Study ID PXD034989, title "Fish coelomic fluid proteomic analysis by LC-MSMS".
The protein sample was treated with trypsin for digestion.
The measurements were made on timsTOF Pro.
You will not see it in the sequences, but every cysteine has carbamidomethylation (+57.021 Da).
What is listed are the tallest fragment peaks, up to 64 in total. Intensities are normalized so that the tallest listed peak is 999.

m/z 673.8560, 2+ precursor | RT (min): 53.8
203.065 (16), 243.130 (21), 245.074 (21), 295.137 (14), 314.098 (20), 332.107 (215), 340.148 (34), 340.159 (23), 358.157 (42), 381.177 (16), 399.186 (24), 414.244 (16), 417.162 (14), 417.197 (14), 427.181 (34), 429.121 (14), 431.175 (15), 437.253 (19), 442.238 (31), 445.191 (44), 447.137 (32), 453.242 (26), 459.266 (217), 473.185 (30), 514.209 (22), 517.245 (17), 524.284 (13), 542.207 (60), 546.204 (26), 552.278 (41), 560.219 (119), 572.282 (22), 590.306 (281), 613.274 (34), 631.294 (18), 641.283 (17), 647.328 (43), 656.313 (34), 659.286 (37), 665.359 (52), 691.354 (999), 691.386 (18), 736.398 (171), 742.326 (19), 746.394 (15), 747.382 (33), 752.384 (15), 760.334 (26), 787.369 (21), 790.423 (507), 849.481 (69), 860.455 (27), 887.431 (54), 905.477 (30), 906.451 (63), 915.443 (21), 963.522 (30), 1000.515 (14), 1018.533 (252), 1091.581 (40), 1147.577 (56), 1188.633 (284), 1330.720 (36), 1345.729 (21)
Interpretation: GTPAGNIALDVYR
Confidence in the match: confident
Formula: C59H95N17O19
Calculated mass: 1345.6990 Da
Mass error: -1.2 ppm
Explained intensity: 15%
Bonds covered: 8 of 12
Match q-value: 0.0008
Measured neutral mass: 1345.697 Da
Order not shown by the fragments: G1-T2, A4-G5, V11-R13
Marked peaks:
203.065 16 ?
243.130 21 ?
245.074 21 ?
295.137 14 ?
314.098 20 ?
332.107 215 ?
340.148 34 ?
340.159 23 ?
358.157 42 ?
381.177 16 ?
399.186 24 ?
414.244 16 ?
417.162 14 ?
417.197 14 ?
427.181 34 ?
429.121 14 ?
431.175 15 ?
437.253 19 y3
442.238 31 ?
445.191 44 ?
447.137 32 ?
453.242 26 ?
459.266 217 ?
473.185 30 ?
514.209 22 ?
517.245 17 ?
524.284 13 ?
542.207 60 ?
546.204 26 ?
552.278 41 y4
560.219 119 ?
572.282 22 ?
590.306 281 ?
613.274 34 ?
631.294 18 ?
641.283 17 ?
647.328 43 ?
656.313 34 ?
659.286 37 ?
665.359 52 y5
691.354 999 ?
691.386 18 ?
736.398 171 y6
742.326 19 ?
746.394 15 ?
747.382 33 ?
752.384 15 ?
760.334 26 ?
787.369 21 ?
790.423 507 ?
849.481 69 y7
860.455 27 ?
887.431 54 ?
905.477 30 ?
906.451 63 ?
915.443 21 ?
963.522 30 y8
1000.515 14 ?
1018.533 252 ?
1091.581 40 y10
1147.577 56 ?
1188.633 284 y11
1330.720 36 ?
1345.729 21 ?